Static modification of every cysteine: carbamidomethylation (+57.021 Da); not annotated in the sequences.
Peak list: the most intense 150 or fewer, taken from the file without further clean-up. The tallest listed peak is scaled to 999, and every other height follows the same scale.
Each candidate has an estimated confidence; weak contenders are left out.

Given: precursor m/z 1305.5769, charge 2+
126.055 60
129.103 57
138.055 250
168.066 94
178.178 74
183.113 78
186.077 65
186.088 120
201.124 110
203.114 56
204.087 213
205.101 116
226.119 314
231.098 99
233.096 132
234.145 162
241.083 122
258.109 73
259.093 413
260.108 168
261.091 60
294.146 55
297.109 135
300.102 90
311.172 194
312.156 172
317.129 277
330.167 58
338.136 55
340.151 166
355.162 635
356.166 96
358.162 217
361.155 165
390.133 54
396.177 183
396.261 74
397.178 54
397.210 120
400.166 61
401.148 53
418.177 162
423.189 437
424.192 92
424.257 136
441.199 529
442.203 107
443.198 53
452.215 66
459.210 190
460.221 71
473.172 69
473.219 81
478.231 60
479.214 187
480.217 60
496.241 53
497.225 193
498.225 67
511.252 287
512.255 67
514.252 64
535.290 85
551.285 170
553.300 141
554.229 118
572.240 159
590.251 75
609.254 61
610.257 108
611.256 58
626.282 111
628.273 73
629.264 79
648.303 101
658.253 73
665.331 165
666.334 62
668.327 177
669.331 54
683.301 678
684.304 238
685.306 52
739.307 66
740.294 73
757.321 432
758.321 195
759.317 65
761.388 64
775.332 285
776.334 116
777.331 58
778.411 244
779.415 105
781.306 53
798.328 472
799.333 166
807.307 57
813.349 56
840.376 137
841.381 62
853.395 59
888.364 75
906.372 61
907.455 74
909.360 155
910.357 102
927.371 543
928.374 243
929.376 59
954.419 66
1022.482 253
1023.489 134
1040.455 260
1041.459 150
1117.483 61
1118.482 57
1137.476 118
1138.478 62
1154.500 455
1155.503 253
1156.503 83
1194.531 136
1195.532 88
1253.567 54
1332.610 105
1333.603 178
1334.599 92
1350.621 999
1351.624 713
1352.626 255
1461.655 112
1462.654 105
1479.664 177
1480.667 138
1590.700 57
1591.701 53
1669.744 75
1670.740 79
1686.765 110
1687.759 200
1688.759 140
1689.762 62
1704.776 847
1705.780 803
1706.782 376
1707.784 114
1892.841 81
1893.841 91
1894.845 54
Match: EEVTMQGMPQEPVNIEDGDNYSK (prob. 99%)
Modifications: none; Chemical formula: C108H168N28O43S2; Bonds covered: 19 of 22; Protein: Ankyrin-2 (Ank2, Q8C8R3); Position in protein: 3857-3879; Organism: Mus musculus
Fragment ions:
129.10,y1-H2O
183.11,int VT-H2O
186.09,int QG
201.12,int VT
205.10,int TM-CO
226.12,int PQ
231.10,a2
233.10,int TM
234.15,y2
241.08,b2-H2O
258.11,int QE
259.09,b2
260.11,int MQ
311.17,int PVN
317.13,int MQG
330.17,a3
340.15,b3-H2O
355.16,int PQE
356.17,int PQE iso1
358.16,b3
361.16,int TMQ
397.21,y3
418.18,int TMQG
424.26,int PVNI
441.20,b4-H2O
442.20,b4-H2O iso1
452.22,int PQEP
459.21,b4
460.22,int VTMQ
511.25,y4
512.26,y4 iso1
551.29,int PQEPV
553.30,int PVNIE
572.24,b5-H2O
590.25,b5
609.25,y5-NH3
626.28,y5
665.33,int PQEPVN
666.33,int PQEPVN iso1
668.33,int PVNIED
669.33,int PVNIED iso1
683.30,y6
684.30,y6 iso1
685.31,y6 iso2
757.32,b7-H2O
758.32,b7-H2O iso1
775.33,b7
776.33,b7 iso1
777.33,b7 iso2
781.31,y7-NH3
798.33,y7
799.33,y7 iso1
888.36,b8-H2O
906.37,b8
909.36,y8-H2O
910.36,y8-H2O iso1
927.37,y8
928.37,y8 iso1
929.38,y8 iso2
1040.46,y9
1041.46,y9 iso1
1137.48,y10-NH3
1138.48,y10-NH3 iso1
1154.50,y10
1155.50,y10 iso1
1156.50,y10 iso2
1253.57,y11
1332.61,y12-H2O
1333.60,y12-NH3
1334.60,y12-NH3 iso1
1350.62,y12
1351.62,y12 iso1
1352.63,y12 iso2
1461.66,y13-H2O
1462.65,y13-H2O iso1
1479.66,y13
1480.67,y13 iso1
1590.70,y14-NH3
1591.70,y14-NH3 iso1
1686.77,y15-H2O
1687.76,y15-NH3
1688.76,y15-NH3 iso1
1689.76,y15-NH3 iso2
1704.78,y15
1705.78,y15 iso1
1706.78,y15 iso2
1707.78,y15 iso3
1892.84,y17
1893.84,y17 iso1
1894.85,y17 iso2

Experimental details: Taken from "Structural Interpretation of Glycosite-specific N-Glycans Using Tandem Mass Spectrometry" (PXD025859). Recorded for this sample: organism: Mus musculus; material: brain; treatment: hexosaminidase. Proteins were proteolysed with trypsin. Mass spectrometer: Orbitrap Fusion Lumos. Fragmentation method: HCD.